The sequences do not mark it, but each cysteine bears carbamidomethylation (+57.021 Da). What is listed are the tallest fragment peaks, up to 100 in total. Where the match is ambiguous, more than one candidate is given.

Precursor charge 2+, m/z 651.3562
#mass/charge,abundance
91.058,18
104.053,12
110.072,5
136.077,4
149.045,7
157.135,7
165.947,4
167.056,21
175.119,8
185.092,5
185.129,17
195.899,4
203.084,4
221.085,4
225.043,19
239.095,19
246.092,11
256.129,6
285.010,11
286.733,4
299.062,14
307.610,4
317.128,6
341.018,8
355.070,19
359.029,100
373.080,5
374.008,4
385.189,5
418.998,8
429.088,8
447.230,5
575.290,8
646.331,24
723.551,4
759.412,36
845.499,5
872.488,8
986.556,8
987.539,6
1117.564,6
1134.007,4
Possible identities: {"LAMNILAQNASR": 0.99}
Molecular formula: C54H96N18O17S
Mass error: +4.4 ppm
Bond coverage: 8 of 11
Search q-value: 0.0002
Protein match: 1-phosphatidylinositol 4,5-bisphosphate phosphodiesterase beta-3 (PLCB3, Q01970)
Species: Homo sapiens
Measured neutral mass: 1300.698 Da
Peaks accounted for:
175.119  y1+
447.230  y4+
575.290  y5+
646.331  y6+
759.412  y7+
872.488  y8+
986.556  y9+
1117.564  y10+
185.129  b2+
157.135  a2+
317.128  internal AMN
104.053  M immonium

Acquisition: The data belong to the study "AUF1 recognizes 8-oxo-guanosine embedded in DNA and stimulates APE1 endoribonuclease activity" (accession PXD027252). Origin (species): Homo sapiens. The protein sample was treated with trypsin for digestion. How were the spectra acquired? On Q Exactive, using HCD.